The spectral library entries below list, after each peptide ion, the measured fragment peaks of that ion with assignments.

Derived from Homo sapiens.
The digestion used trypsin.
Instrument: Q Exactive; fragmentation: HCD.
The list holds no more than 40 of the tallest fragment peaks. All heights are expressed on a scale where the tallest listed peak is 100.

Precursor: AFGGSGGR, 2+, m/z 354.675
[
101.071 ... 1.22
102.055 ... 1.50
103.055 ... 1.44
110.072 ... 3.86
112.087 ... 2.16 (R-17 immonium)
115.087 ... 1.64
116.071 ... 1.54
117.960 ... 2.13
120.081 ... 100.00 (F immonium)
123.117 ... 2.96
129.102 ... 9.42
130.086 ... 2.72
136.076 ... 2.92
140.144 ... 8.29
141.103 ... 1.16
143.118 ... 2.30
147.113 ... 2.54
157.170 ... 6.29
158.092 ... 4.84 (y1-17)
167.093 ... 6.21
175.119 ... 6.06 (y1)
177.102 ... 2.22 (internal FG-28)
191.118 ... 55.71 (a2)
205.097 ... 3.20 (internal FG)
215.114 ... 1.84 (y2-17)
218.112 ... 1.30
219.113 ... 8.81 (b2)
272.135 ... 2.92 (y3-17)
285.010 ... 2.62
289.162 ... 3.17 (y3)
324.150 ... 2.30
336.152 ... 4.51
336.238 ... 3.56
349.958 ... 1.90
376.194 ... 3.44 (y4)
433.216 ... 9.25 (y5)
472.226 ... 2.22 (y6-18)
473.212 ... 3.88 (y6-17)
490.237 ... 75.49 (y6)
637.304 ... 2.84 (y7)
]
ID confidence: near certain, 99%

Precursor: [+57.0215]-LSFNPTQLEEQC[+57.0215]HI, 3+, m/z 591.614
[
101.071 ... 14.04 (Q immonium)
102.055 ... 4.89 (E immonium)
110.071 ... 13.67 (H immonium)
120.081 ... 12.36 (F immonium)
129.066 ... 3.73
131.070 ... 5.73
133.086 ... 100.00
143.118 ... 65.14 (a1)
153.102 ... 3.33
171.113 ... 11.48 (b1)
175.097 ... 3.52
177.112 ... 27.95
181.097 ... 4.67
212.103 ... 3.28 (internal NP)
213.124 ... 6.51
215.140 ... 4.05 (internal LE-28)
221.138 ... 3.40
230.150 ... 4.94 (a2)
240.134 ... 7.13 (b2-18)
243.133 ... 3.61 (internal LE)
258.145 ... 15.60 (b2)
262.119 ... 3.46 (internal FN)
269.161 ... 16.97 (y2)
298.097 ... 5.17 (internal C[+57.0215]H)
309.156 ... 4.10 (internal PTQ-18)
327.166 ... 3.41 (internal PTQ)
336.180 ... 3.38
350.177 ... 8.76
387.201 ... 7.57 (b3-18)
429.192 ... 9.16 (y3)
474.237 ... 3.57
519.256 ... 20.54 (b4)
540.225 ... 4.30 (y4-17)
557.251 ... 3.31 (y4)
668.282 ... 3.79 (y5-18)
686.292 ... 8.18 (y5)
797.326 ... 5.30 (y6-18)
815.335 ... 11.51 (y6)
928.418 ... 9.05 (y7)
1039.455 ... 6.25 (y8-17)
]
ID confidence: very likely, 90%